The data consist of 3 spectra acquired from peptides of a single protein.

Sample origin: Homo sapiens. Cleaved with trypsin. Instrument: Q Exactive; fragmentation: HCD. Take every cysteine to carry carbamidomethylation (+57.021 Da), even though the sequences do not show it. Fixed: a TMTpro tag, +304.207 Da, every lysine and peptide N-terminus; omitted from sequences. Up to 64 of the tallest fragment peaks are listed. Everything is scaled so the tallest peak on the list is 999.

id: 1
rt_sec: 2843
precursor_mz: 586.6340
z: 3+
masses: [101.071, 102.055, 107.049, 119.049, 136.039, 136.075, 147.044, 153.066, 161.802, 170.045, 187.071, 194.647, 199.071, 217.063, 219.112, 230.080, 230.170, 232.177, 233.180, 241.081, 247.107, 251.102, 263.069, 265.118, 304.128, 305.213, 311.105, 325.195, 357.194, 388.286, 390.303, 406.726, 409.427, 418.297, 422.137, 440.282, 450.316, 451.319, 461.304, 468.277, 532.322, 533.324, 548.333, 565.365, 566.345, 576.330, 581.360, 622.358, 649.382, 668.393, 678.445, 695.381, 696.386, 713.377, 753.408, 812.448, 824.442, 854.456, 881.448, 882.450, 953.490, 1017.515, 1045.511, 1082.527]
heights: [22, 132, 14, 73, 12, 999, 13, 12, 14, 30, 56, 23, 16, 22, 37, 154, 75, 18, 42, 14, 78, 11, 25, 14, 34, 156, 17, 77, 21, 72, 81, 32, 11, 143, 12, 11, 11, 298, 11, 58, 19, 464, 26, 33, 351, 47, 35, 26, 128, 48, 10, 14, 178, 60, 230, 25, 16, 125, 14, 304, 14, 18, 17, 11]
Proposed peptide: IDYGEYM[Oxidation]DK (prob. 0.99)
Marked peaks: 102.055 -> imm(E), 136.075 -> imm(Y), 187.071 -> int(GE), 263.069 -> int(M[Oxidation]D), 305.213 -> cleaved tag, 311.105 -> int(YM[Oxidation]), 325.195 -> y3-CH4SO++, 357.194 -> y3++, 390.303 -> a1+, 418.297 -> b1+, 451.319 -> y1+, 533.324 -> b2+, 548.333 -> y2-H2O+, 566.345 -> y2+, 649.382 -> y3-CH4SO+, 668.393 -> a3+, 696.386 -> b3+, 713.377 -> y3+, 753.408 -> b4+, 812.448 -> y4-CH4SO+, 854.456 -> a5+, 882.450 -> b5+, 1017.515 -> a6+, 1045.511 -> b6+
Further peaks fit a co-eluting peptide: YIDQEELNK, 3+, precursor 587.33. Ions: 565.365 -> y2+, 581.360 -> b2+, 678.445 -> y3+, 824.442 -> b4+, 953.490 -> b5+, 1082.527 -> b6+

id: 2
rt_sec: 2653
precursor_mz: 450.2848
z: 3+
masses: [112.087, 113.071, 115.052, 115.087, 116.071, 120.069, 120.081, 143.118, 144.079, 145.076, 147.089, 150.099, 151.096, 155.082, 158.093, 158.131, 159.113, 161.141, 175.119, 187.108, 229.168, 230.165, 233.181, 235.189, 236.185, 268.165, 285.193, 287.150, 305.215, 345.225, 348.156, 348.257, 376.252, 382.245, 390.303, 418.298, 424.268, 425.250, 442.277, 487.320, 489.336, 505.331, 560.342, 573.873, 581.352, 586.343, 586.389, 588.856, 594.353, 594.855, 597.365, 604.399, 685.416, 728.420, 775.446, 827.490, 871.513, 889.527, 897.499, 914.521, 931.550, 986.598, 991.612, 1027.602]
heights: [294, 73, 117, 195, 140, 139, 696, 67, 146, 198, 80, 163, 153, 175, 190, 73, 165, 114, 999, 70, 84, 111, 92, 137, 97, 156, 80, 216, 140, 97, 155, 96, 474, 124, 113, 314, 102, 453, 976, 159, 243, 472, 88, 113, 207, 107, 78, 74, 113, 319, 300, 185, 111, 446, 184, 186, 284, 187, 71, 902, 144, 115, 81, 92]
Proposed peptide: ISVFRPGLR (prob. 0.99)
Marked peaks: 112.087 -> imm(R-NH3), 120.081 -> imm(F), 155.082 -> int(PG), 158.093 -> y1-NH3+, 159.113 -> int(SV-CO), 175.119 -> y1+, 187.108 -> int(SV), 268.165 -> int(PGL), 305.215 -> cleaved tag, 345.225 -> y3+, 390.303 -> a1+, 418.298 -> b1+, 424.268 -> y4-H2O+, 425.250 -> y4-NH3+, 442.277 -> y4+, 487.320 -> b2-H2O+, 505.331 -> b2+, 581.352 -> y5-NH3+, 586.389 -> b3-H2O+, 604.399 -> b3+, 728.420 -> y6-NH3+, 827.490 -> y7-NH3+, 914.521 -> y8-NH3+, 931.550 -> y8+

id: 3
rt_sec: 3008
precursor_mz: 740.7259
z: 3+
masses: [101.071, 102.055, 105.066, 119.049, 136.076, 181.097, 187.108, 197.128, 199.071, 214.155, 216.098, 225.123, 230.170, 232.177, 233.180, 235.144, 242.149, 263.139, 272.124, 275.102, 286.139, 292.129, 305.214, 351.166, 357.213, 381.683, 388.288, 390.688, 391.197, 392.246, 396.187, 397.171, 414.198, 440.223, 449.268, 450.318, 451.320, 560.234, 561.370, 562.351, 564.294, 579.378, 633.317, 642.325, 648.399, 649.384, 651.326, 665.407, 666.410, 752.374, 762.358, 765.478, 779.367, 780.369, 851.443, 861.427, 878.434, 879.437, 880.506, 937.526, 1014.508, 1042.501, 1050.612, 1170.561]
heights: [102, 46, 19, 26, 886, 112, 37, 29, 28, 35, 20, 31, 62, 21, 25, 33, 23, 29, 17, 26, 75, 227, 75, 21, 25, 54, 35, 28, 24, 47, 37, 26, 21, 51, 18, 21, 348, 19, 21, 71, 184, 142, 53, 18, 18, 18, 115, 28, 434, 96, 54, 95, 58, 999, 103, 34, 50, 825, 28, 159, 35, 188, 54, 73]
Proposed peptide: SGDSEVYQLGDVSQK (prob. 0.99)
Marked peaks: 101.071 -> imm(Q), 102.055 -> imm(E), 136.076 -> imm(Y), 187.108 -> int(VS), 214.155 -> int(QL-CO), 216.098 -> int(SQ), 235.144 -> int(VY-CO), 242.149 -> int(QL), 263.139 -> int(VY), 272.124 -> int(GDV), 286.139 -> int(LGD), 292.129 -> int(YQ), 305.214 -> cleaved tag, 391.197 -> int(VYQ), 392.246 -> b1+, 414.198 -> int(QLGD), 449.268 -> b2+, 451.320 -> y1+, 561.370 -> y2-H2O+, 562.351 -> y2-NH3+, 564.294 -> b3+, 579.378 -> y2+, 633.317 -> b4-H2O+, 648.399 -> y3-H2O+, 649.384 -> y3-NH3+, 651.326 -> b4+, 666.410 -> y3+, 752.374 -> a5+, 762.358 -> b5-H2O+, 765.478 -> y4+, 780.369 -> b5+, 851.443 -> a6+, 861.427 -> b6-H2O+, 879.437 -> b6+, 880.506 -> y5+, 937.526 -> y6+, 1014.508 -> a7+, 1042.501 -> b7+, 1050.612 -> y7+, 1170.561 -> b8+

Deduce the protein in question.
Single-stranded DNA-binding protein, mitochondrial (SSBP1, Q04837).

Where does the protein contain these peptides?
SGDSEVYQLGDVSQK (67-81), ISVFRPGLR (87-95), IDYGEYMDK (114-122).

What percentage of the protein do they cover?
Of the 148 residues in the protein, the peptides cover 33, or 22%.